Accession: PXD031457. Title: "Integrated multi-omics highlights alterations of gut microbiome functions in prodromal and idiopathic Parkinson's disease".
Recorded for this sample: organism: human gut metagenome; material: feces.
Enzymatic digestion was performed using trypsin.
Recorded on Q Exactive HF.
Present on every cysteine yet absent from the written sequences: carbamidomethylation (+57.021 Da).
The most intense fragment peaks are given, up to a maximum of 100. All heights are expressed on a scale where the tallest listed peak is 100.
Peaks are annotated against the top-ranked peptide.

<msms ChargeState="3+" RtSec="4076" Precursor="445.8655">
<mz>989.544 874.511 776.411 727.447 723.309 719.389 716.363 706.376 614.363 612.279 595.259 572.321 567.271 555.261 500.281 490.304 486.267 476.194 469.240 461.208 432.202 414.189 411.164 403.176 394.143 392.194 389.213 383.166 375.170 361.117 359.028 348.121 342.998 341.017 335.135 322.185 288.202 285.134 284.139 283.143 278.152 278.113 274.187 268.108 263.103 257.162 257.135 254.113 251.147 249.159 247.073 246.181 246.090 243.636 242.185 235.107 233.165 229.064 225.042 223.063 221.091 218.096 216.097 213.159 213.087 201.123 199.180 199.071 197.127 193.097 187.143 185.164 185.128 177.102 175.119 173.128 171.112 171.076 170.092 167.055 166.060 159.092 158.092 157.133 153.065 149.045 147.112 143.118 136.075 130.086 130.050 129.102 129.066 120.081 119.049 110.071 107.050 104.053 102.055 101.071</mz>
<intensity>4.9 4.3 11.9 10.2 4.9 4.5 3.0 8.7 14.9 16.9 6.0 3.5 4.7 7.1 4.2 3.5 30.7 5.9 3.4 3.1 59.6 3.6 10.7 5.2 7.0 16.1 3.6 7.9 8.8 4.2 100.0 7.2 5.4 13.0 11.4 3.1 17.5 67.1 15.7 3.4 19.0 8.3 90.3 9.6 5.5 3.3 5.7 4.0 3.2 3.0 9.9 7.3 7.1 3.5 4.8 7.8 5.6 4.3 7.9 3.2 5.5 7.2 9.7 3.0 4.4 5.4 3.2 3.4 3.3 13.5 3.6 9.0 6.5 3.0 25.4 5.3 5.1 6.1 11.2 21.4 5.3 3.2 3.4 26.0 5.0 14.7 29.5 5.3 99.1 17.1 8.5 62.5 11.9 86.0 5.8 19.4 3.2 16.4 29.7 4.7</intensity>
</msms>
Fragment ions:
m/z 102.055: Imm-E
m/z 104.053: Imm-M
m/z 110.071: Imm-H
m/z 120.081: Imm-F
m/z 129.102: y1-H2O
m/z 130.086: y1-NH3
m/z 136.075: Imm-Y
m/z 147.112: y1
m/z 278.152: y2
m/z 285.134: b2
m/z 335.135: int(GYN)
m/z 375.170: y3-NH3
m/z 392.194: y3
m/z 414.189: b3-H2O
m/z 432.202: b3
m/z 555.261: y4
m/z 567.271: a4
m/z 595.259: b4
m/z 612.279: y5
m/z 723.309: y6-H2O
Ranked matches:
  FHFYEGYNMK | 99%
Cleavages seen: 8 of 9
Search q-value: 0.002
Precursor neutral mass: 1334.575 Da